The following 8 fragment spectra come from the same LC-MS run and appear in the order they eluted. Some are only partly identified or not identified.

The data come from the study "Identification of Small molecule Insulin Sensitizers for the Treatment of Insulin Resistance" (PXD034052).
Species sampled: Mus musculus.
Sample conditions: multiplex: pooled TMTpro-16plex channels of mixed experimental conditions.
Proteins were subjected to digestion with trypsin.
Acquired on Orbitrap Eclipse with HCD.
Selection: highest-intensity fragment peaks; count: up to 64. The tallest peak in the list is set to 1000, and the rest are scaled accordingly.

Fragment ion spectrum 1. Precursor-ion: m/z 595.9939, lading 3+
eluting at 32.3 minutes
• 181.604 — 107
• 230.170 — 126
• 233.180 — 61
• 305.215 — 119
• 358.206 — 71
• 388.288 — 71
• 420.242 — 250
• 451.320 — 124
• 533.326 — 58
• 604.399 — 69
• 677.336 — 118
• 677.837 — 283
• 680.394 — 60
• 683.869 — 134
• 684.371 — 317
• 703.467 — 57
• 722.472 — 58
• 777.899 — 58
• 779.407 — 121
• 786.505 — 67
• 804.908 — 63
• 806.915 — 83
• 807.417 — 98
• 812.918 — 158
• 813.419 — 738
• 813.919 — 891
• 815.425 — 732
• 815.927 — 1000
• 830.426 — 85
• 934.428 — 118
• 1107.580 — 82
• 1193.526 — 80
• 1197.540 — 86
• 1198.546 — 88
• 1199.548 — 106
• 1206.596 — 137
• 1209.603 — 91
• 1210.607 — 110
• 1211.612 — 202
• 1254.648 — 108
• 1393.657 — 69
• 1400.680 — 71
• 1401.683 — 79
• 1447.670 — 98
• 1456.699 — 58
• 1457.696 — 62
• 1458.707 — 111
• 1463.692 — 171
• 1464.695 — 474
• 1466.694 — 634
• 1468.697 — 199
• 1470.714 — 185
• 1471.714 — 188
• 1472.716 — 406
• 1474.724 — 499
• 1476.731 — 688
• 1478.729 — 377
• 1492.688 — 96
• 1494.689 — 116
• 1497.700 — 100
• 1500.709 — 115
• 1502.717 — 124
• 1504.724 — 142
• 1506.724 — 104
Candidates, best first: unknown

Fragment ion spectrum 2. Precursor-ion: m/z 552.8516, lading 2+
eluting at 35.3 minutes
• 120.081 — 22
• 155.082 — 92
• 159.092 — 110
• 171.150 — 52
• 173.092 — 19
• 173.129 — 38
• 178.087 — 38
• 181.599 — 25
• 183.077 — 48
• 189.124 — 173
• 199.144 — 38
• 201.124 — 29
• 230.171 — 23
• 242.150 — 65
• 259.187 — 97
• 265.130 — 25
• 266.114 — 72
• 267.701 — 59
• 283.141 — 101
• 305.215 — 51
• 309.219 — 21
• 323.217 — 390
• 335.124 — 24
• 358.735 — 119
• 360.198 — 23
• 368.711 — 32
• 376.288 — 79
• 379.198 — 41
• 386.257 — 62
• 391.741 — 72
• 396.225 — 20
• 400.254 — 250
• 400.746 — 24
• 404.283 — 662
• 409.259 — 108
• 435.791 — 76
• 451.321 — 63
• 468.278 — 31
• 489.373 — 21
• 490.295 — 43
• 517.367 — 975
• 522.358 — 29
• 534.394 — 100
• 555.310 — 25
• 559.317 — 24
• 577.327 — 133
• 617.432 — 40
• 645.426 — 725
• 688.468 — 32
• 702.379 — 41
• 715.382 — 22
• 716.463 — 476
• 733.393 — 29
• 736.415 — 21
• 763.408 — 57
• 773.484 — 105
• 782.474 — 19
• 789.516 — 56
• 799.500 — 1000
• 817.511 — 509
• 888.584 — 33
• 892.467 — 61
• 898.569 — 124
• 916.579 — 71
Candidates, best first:
1. [TMTpro]-VLQATVVA | secure
Share of listed intensity explained: 67%
Marked peaks:
189.124	y_2
404.283	b_1
517.367	b_2
645.426	b_3
716.463	b_4
817.511	b_5
916.579	b_6
799.500	b_5-H2O
898.569	b_6-H2O
376.288	a_1
489.373	a_2
617.432	a_3
688.468	a_4
789.516	a_5
888.584	a_6
155.082	int(AT-H2O)
171.150	int(VV-CO)
173.092	int(AT)
173.129	int(TV-CO)
199.144	int(VV)
201.124	int(TV)
242.150	int(LQ)
305.215	whole tag

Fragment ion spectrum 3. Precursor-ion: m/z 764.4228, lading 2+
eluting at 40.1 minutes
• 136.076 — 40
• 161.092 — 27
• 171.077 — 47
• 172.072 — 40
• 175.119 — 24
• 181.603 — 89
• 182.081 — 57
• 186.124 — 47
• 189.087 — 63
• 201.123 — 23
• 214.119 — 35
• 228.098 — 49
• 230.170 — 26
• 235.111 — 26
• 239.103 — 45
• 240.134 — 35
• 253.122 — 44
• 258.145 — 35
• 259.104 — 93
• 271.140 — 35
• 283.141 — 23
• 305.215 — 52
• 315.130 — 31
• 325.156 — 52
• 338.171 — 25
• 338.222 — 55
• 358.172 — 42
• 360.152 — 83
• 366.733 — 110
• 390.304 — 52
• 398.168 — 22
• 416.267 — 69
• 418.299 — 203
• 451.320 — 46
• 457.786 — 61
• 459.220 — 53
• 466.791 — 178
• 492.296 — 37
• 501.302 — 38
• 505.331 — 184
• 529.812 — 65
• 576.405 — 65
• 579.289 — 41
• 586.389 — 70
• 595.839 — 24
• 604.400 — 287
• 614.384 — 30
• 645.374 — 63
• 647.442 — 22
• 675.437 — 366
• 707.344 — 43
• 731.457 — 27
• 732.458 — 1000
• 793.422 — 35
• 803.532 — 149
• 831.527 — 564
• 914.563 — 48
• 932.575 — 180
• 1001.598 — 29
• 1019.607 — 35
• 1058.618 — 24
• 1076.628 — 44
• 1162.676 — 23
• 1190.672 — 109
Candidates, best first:
1. [TMTpro]-ISVAGVTSGNVGY | secure
Share of listed intensity explained: 76%
Marked peaks:
182.081	y_1
239.103	y_2
338.171	y_3
418.299	b_1
505.331	b_2
604.400	b_3
675.437	b_4
732.458	b_5
831.527	b_6
932.575	b_7
1019.607	b_8
1076.628	b_9
1190.672	b_10
586.389	b_3-H2O
914.563	b_7-H2O
1001.598	b_8-H2O
1058.618	b_9-H2O
390.304	a_1
576.405	a_3
647.442	a_4
803.532	a_6
1162.676	a_10
161.092	int(TS-CO)
171.077	int(TS-H2O)
172.072	int(GN)
186.124	int(NV-CO)
189.087	int(TS)
201.123	int(VT)
214.119	int(NV)
240.134	int(SVA-H2O)
258.145	int(SVA)
259.104	int(SGN)
271.140	int(GNV)
358.172	int(SGNV)
360.152	int(TSGN)
136.076	imm(Y)
305.215	whole tag

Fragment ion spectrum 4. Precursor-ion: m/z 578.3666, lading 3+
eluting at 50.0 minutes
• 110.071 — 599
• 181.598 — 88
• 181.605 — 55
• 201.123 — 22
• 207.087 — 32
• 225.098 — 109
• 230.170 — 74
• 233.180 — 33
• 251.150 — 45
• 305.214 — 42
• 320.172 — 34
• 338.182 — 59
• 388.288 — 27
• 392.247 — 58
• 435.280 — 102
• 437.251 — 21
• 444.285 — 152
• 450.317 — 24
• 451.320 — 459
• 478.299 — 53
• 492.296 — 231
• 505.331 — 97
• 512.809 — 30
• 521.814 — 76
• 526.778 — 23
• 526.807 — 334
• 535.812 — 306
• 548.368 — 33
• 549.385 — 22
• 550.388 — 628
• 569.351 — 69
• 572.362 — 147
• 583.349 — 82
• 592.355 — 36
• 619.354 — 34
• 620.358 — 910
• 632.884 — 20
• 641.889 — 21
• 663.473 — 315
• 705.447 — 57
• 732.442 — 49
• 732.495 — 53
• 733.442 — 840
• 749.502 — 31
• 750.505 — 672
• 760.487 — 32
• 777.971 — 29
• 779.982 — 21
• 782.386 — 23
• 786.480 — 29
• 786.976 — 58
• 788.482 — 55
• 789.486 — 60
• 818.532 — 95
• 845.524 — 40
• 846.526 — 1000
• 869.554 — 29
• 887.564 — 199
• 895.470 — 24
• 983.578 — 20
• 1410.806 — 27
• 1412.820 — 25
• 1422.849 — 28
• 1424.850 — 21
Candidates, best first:
1. [TMTpro]-SIDILHSIVK[TMTpro] | secure
Share of listed intensity explained: 87%
Marked peaks:
451.320	y_1
550.388	y_2
663.473	y_3
750.505	y_4
887.564	y_5
444.285	y_5^2+
392.247	b_1
505.331	b_2
620.358	b_3
733.442	b_4
846.526	b_5
983.578	b_6
492.296	b_6^2+
535.812	b_7^2+
592.355	b_8^2+
641.889	b_9^2+
732.495	y_4-H2O
869.554	y_5-H2O
435.280	y_5-H2O^2+
548.368	y_7-H2O^2+
526.807	b_7-H2O^2+
583.349	b_8-H2O^2+
632.884	b_9-H2O^2+
705.447	a_4
818.532	a_5
572.362	prec-H2O^3+
201.123	int(SI)
207.087	int(HS-H2O)
225.098	int(HS)
251.150	int(LH)
320.172	int(LHS-H2O)
338.182	int(LHS)
437.251	int(HSIV)
110.071	imm(H)
305.214	whole tag

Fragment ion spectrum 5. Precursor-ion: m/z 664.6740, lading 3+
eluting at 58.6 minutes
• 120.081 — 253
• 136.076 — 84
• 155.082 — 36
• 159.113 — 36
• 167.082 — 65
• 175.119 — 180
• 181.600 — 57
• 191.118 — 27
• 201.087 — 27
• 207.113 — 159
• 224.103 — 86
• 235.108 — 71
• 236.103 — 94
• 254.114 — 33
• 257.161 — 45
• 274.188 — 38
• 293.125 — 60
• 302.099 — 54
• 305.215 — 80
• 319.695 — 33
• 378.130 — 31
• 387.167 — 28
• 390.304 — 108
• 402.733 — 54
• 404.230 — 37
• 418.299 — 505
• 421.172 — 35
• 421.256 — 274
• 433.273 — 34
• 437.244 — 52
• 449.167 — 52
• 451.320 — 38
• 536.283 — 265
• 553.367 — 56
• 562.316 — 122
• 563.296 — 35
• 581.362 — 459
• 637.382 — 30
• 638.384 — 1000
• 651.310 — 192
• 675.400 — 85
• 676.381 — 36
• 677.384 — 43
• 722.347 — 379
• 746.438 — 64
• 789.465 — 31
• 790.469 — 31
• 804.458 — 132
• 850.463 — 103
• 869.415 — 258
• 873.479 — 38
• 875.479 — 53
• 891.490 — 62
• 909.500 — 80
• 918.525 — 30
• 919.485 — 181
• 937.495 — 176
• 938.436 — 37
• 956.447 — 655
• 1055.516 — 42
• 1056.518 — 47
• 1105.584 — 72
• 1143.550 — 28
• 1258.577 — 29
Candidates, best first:
1. [TMTpro]-LYGPS[Formyl]SVSFADDFVR | uncertain
2. [TMTpro]-LYGPSS[Formyl]VSFADDFVR | outside chance
Positional isomers that this scan does not fully resolve.
Marked peaks for the leading candidate:
175.119	y_1
274.188	y_2
421.256	y_3
536.283	y_4
651.310	y_5
722.347	y_6
869.415	y_7
956.447	y_8
1055.516	y_9
418.299	b_1
581.362	b_2
638.384	b_3
850.463	b_5
937.495	b_6
257.161	y_2-NH3
404.230	y_3-NH3
938.436	y_8-H2O
919.485	b_6-H2O
1105.584	b_8-H2O
390.304	a_1
553.367	a_2
909.500	a_6
155.082	int(GP)
207.113	int(SF-CO)
235.108	int(SF)
302.099	int(ADD)
378.130	int(DDF)
421.172	int(SFAD)
449.167	int(FADD)
120.081	imm(F)
136.076	imm(Y)
305.215	whole tag
1056.518	y_9 iso1

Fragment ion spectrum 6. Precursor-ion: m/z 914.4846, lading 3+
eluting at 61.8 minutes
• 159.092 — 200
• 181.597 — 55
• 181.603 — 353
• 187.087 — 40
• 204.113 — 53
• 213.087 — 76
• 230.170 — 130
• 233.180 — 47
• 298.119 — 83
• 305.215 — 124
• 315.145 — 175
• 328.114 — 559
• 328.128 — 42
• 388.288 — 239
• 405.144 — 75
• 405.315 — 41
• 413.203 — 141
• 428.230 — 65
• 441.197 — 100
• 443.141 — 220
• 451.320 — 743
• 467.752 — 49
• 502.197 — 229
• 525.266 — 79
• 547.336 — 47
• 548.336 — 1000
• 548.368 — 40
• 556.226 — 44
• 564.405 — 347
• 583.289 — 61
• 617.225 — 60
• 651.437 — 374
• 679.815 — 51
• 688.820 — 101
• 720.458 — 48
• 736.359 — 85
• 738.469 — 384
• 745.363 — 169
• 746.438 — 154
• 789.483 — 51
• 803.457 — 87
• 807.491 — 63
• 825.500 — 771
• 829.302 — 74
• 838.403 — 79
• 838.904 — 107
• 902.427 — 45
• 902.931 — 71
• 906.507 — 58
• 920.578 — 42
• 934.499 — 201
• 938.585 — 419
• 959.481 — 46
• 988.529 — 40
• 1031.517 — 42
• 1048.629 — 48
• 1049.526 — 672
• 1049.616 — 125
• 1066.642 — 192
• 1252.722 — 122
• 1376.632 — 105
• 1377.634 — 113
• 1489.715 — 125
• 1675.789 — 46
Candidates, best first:
1. K[TMTpro]DPTGMDPDDIWQLSSSLK[TMTpro] | secure
Share of listed intensity explained: 85%
Marked peaks:
451.320	y_1
564.405	y_2
651.437	y_3
738.469	y_4
825.500	y_5
938.585	y_6
1066.642	y_7
1252.722	y_8
548.336	b_2
746.438	b_4
803.457	b_5
934.499	b_6
467.752	b_6^2+
1049.526	b_7
525.266	b_7^2+
1376.632	b_10
688.820	b_10^2+
1489.715	b_11
745.363	b_11^2+
1675.789	b_12
838.403	b_12^2+
902.427	b_13^2+
720.458	y_4-H2O
807.491	y_5-H2O
920.578	y_6-H2O
1048.629	y_7-H2O
1049.616	y_7-NH3
1031.517	b_7-H2O
679.815	b_10-H2O^2+
736.359	b_11-H2O^2+
405.315	a_1
906.507	a_6
213.087	int(DP)
315.145	int(WQ)
328.114	int(DPD)
405.144	int(TGMD)
428.230	int(IWQ)
441.197	int(PDDI)
443.141	int(DPDD)
502.197	int(PTGMD)
159.092	imm(W)
305.215	whole tag
838.904	b_12^2+ iso1
902.931	b_13^2+ iso1
1377.634	b_10 iso1

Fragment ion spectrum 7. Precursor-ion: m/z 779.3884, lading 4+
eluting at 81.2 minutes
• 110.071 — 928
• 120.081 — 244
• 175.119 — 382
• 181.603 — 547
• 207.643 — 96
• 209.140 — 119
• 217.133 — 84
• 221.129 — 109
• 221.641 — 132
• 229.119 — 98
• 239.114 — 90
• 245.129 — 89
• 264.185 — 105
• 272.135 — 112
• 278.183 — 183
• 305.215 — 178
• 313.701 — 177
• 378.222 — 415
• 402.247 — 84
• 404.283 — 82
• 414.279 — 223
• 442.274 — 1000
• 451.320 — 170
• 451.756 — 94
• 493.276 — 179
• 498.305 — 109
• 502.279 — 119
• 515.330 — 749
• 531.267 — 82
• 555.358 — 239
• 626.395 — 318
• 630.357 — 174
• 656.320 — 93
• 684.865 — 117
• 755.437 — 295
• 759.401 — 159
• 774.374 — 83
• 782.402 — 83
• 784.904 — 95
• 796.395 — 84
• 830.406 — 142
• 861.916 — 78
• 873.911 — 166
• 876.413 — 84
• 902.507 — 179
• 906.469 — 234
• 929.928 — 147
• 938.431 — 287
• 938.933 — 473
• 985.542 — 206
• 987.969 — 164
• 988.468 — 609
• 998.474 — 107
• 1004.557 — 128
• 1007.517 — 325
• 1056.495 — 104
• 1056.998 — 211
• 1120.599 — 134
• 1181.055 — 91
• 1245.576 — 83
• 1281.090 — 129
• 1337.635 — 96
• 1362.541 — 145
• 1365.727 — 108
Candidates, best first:
1. [TMTpro]-HLAEFTHVEAEC[Carbamidomethyl]PFLTFEDLLNR with a sodium ion in place of a proton (+21.982 Da); the site is not settled | probable
Marked peaks:
175.119	y_1
402.247	y_3
515.330	y_4
630.357	y_5
759.401	y_6
906.469	y_7
1007.517	y_8
1120.599	y_9
873.911	y_14^2+
938.431	y_15^2+
987.969	y_16^2+
1056.495	y_17^2+
442.274	b_1
221.641	b_1^2+
555.358	b_2
278.183	b_2^2+
626.395	b_3
313.701	b_3^2+
755.437	b_4
378.222	b_4^2+
902.507	b_5
451.756	b_5^2+
502.279	b_6^2+
684.865	b_9^2+
272.135	y_2-NH3
498.305	y_4-NH3
985.542	b_6-H2O
493.276	b_6-H2O^2+
414.279	a_1
217.133	int(PF-CO)
229.119	int(VE)
239.114	int(TH)
245.129	int(PF)
110.071	imm(H)
120.081	imm(F)
305.215	whole tag
938.933	y_15^2+ iso1
1056.998	y_17^2+ iso1

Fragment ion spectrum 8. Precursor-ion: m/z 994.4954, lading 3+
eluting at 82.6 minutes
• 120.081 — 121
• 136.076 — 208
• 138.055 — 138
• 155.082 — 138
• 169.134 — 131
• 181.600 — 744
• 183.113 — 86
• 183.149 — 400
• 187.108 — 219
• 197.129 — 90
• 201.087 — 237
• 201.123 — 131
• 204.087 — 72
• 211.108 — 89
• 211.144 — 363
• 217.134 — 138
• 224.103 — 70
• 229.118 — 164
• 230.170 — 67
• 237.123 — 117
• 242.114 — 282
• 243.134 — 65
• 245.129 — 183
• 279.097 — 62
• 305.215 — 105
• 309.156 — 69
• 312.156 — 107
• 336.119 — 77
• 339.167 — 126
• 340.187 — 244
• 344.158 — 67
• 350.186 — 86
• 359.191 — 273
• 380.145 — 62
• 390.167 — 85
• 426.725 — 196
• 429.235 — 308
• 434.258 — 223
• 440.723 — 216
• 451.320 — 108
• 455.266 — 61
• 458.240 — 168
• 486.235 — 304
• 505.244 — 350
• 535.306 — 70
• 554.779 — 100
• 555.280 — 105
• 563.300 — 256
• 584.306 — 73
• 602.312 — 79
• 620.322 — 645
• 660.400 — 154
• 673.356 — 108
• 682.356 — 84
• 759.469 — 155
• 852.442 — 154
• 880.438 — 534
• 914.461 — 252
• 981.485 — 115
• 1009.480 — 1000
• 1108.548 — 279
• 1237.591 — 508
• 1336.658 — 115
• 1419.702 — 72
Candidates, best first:
1. [TMTpro]-EEGPYEVEVTYDGVPVPGSPFPLEA | probable
Share of listed intensity explained: 71%
Marked peaks:
429.235	y_4
673.356	y_6
914.461	y_9
434.258	b_1
563.300	b_2
620.322	b_3
880.438	b_5
1009.480	b_6
1108.548	b_7
1237.591	b_8
1336.658	b_9
201.087	y_2-H2O
602.312	b_3-H2O
1419.702	b_10-H2O
535.306	a_2
852.442	a_5
981.485	a_6
155.082	int(GP)
169.134	int(VP-CO)
183.113	int(VT-H2O)
183.149	int(PL-CO)
197.129	int(VP)
201.123	int(VT)
211.108	int(EV-H2O)
211.144	int(PL)
217.134	int(PF-CO)
224.103	int(PGS-H2O)
229.118	int(EV)
242.114	int(PGS)
243.134	int(LE)
245.129	int(PF)
279.097	int(YD)
336.119	int(YDG)
339.167	int(PGSP)
340.187	int(PLE)
380.145	int(TYD)
390.167	int(PYE)
455.266	int(PFPL)
486.235	int(PGSPF)
584.306	int(PFPLE)
120.081	imm(F)
136.076	imm(Y)
305.215	whole tag